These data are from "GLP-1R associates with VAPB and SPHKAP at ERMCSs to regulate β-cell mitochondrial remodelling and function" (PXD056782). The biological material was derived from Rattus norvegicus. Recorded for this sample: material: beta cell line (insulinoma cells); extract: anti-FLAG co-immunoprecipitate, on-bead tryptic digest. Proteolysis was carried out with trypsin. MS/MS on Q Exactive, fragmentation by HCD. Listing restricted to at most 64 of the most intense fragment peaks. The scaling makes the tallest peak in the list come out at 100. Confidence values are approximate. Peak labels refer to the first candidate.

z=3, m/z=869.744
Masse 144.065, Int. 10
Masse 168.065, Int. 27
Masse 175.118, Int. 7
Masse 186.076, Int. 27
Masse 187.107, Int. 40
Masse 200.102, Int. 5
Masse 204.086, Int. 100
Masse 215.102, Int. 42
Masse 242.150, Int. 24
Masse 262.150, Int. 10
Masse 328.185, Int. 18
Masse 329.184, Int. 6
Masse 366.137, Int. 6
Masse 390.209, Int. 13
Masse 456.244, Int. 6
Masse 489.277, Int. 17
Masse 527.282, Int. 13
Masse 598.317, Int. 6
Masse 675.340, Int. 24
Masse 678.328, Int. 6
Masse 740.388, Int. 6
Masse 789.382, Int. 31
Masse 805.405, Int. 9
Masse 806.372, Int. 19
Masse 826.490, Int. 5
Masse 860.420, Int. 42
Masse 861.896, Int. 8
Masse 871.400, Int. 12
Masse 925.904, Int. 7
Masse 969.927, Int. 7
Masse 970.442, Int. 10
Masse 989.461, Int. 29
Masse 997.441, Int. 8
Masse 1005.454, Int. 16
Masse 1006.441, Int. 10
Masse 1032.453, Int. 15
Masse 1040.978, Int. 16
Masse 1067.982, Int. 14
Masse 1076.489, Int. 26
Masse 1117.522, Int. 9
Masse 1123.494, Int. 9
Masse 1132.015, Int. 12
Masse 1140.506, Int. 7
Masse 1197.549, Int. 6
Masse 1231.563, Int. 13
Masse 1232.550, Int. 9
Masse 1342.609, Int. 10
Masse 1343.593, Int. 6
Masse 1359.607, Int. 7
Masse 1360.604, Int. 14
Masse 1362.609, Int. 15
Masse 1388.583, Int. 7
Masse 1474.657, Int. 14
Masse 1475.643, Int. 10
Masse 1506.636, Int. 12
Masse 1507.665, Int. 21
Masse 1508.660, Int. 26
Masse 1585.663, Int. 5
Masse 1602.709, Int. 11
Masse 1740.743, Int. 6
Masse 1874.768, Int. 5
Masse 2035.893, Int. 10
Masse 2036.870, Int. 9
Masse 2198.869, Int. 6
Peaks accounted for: {"860.420": "y8", "215.102": "b2", "187.107": "a2", "789.382": "y7", "989.461": "y9", "1076.489": "y20^2", "242.150": "internal-LQ", "675.340": "y6", "328.185": "b3", "489.277": "y4", "1005.454": "y18^2", "1040.978": "y19^2", "1032.453": "y19-NH3^2", "1474.657": "y13", "1067.982": "y20-NH3^2", "1231.563": "y11", "390.209": "y3", "527.282": "b5", "1132.015": "y21-NH3^2", "1602.709": "y14", "262.150": "y2", "1342.609": "y12-NH3", "1117.522": "y10", "925.904": "y16-NH3^2", "969.927": "y17^2", "175.118": "y1", "1359.607": "y12", "1140.506": "y21^2", "598.317": "b6", "456.244": "b4", "740.388": "b8", "1585.663": "y14-NH3", "200.102": "internal-QA"}
Proposed peptide: DVLQAAAAQHQDQNQEANGEVQSR 99%
Modifications: none
Molecular formula: C104H167N37O42
Share of listed intensity explained: 55%
Bond coverage: 20 of 23
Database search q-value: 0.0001
From protein: Golgin A3 (Golga3, D3ZLD5)
Position in protein: 359-382
Organism: Rattus norvegicus
Neutral mass: 2606.210 Da